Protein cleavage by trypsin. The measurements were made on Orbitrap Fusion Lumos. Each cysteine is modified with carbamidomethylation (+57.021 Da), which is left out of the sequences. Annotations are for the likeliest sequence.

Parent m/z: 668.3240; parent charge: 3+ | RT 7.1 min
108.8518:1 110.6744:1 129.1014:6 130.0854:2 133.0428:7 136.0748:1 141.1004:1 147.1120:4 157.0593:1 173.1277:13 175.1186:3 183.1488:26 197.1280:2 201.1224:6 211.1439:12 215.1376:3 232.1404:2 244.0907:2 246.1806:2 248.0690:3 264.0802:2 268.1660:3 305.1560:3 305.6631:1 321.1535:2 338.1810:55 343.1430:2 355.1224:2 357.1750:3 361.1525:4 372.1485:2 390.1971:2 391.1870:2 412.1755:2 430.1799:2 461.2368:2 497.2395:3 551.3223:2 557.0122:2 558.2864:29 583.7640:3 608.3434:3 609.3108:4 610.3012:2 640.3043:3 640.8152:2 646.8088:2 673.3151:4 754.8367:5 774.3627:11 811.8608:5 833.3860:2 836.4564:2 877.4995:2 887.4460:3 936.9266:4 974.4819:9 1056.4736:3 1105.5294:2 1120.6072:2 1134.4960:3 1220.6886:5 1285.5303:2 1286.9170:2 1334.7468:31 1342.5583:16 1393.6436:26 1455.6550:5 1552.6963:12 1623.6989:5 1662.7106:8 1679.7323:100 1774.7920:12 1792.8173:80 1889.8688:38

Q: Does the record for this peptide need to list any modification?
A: No, there is none to report.

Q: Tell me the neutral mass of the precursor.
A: (m/z − 1.00728) × 3 = 2001.950 Da.

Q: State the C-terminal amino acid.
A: Arginine (R).

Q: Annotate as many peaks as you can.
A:
mz,ion
175.1186,y1
338.1810,y2
609.3108,y4
305.1560,y4++
391.1870,y6++
583.7640,y9++
640.3043,y10++
1393.6436,y11
754.8367,y12++
811.8608,y13++
1679.7323,y14
1792.8173,y15
1889.8688,y16
211.1439,b2
833.3860,b15++
321.1535,y2-NH3
1662.7106,y14-NH3
1774.7920,y15-H2O
936.9266,y16-NH3++
183.1488,a2
268.1660,internal-PLG
136.0748,imm(Y)

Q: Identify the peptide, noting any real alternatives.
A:
#1 IPLGNDNIQQEGDRDYR (99%)

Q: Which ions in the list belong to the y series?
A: y1, y2, y4, y6, y9, y10, y11, y12, y13, y14, y15 and y16.

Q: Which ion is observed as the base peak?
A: The signal at m/z 1679.7323 corresponds to y14, namely the last 14 residues (GNDNIQQEGDRDYR), charge 1+.

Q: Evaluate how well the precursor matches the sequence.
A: Expected m/z 668.3241; deviation -0.1 ppm.

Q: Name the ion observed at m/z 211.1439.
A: Peak m/z 211.1439 -> b2: the first 2 residues (IP), charge 1+.